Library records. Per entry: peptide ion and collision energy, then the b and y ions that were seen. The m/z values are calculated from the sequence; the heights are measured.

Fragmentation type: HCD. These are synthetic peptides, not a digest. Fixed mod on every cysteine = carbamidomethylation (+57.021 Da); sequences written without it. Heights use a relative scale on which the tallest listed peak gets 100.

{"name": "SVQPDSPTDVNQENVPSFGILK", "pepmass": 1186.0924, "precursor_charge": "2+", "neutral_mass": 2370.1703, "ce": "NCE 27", "msms": [[147.113, 2.6, "y1"], [187.108, 10.4, "b2"], [260.197, 7.2, "y2"], [315.166, 18.4, "b3"], [373.281, 1.7, "y3"], [412.219, 0.9, "b4"], [430.302, 12.0, "y4"], [527.246, 2.0, "b5"], [577.371, 4.2, "y5"], [614.278, 9.8, "b6"], [664.403, 3.4, "y6"], [711.331, 0.9, "b7"], [761.456, 100.0, "y7"], [812.378, 1.8, "b8"], [860.524, 8.2, "y8"], [879.457, 9.7, "y16 2+"], [922.973, 6.2, "y17 2+"], [927.405, 2.6, "b9"], [974.567, 10.0, "y9"], [1026.474, 6.9, "b10"], [1029.013, 84.4, "y19 2+"], [1093.042, 12.2, "y20 2+"], [1103.609, 8.7, "y10"], [1140.517, 1.0, "b11"], [1142.576, 0.4, "y21 2+"], [1231.668, 5.6, "y11"], [1268.575, 2.1, "b12"], [1345.711, 19.3, "y12"], [1397.618, 1.6, "b13"], [1444.779, 6.1, "y13"], [1511.661, 1.4, "b14"], [1559.806, 3.8, "y14"], [1610.729, 8.4, "b15"], [1660.854, 1.5, "y15"], [1757.907, 10.6, "y16"], [1844.939, 3.2, "y17"], [1959.966, 0.4, "y18"]]}

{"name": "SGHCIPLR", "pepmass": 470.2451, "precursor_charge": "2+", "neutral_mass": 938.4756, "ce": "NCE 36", "msms": [[145.061, 1.7, "b2"], [175.119, 29.2, "y1"], [282.120, 21.7, "b3"], [288.203, 2.8, "y2"], [385.256, 44.1, "y3"], [398.218, 24.6, "y6 2+"], [426.729, 2.7, "y7 2+"], [442.150, 11.6, "b4"], [498.340, 34.1, "y4"], [555.234, 3.8, "b5"], [652.287, 0.4, "b6"], [658.370, 100.0, "y5"], [795.429, 4.6, "y6"]]}

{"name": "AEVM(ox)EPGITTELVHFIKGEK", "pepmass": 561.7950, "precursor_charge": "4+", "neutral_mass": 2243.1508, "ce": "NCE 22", "msms": [[147.113, 1.1, "y1"], [201.087, 18.8, "b2"], [300.155, 3.9, "b3"], [429.745, 1.1, "y7 2+"], [434.247, 6.0, "y11 3+"], [447.191, 6.2, "b4"], [467.929, 30.1, "y12 3+"], [479.279, 3.4, "y8 2+"], [505.624, 3.7, "y13 3+"], [535.821, 6.3, "y9 2+"], [556.982, 15.2, "y15 3+"], [576.233, 11.6, "b5"], [599.996, 2.1, "y16 3+"], [600.343, 16.0, "y10 2+"], [649.008, 14.9, "y17 3+"], [650.867, 38.7, "y11 2+"], [673.286, 0.8, "b6"], [682.031, 35.2, "y18 3+"], [701.390, 100.0, "y12 2+"], [725.045, 0.9, "y19 3+"], [730.308, 34.8, "b7"], [757.932, 6.3, "y13 2+"], [786.443, 7.4, "y14 2+"], [834.970, 11.8, "y15 2+"], [843.392, 15.8, "b8"], [858.483, 1.6, "y7"], [899.491, 4.1, "y16 2+"], [944.439, 1.6, "b9"]]}

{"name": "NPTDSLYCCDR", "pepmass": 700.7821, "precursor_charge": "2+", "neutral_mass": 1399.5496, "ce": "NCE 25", "msms": [[175.119, 10.7, "y1"], [212.103, 35.1, "b2"], [290.146, 7.3, "y2"], [313.151, 10.1, "b3"], [428.178, 18.7, "b4"], [443.681, 1.9, "y6 2+"], [450.177, 17.2, "y3"], [487.197, 2.8, "y7 2+"], [515.210, 10.5, "b5"], [544.710, 1.6, "y8 2+"], [595.234, 10.4, "y9 2+"], [610.207, 63.3, "y4"], [628.294, 8.1, "b6"], [643.761, 90.5, "y10 2+"], [773.271, 100.0, "y5"], [791.357, 5.4, "b7"], [886.355, 34.0, "y6"], [973.387, 49.4, "y7"], [1088.414, 62.1, "y8"], [1189.461, 37.2, "y9"], [1226.445, 1.6, "b10"], [1286.514, 2.1, "y10"]]}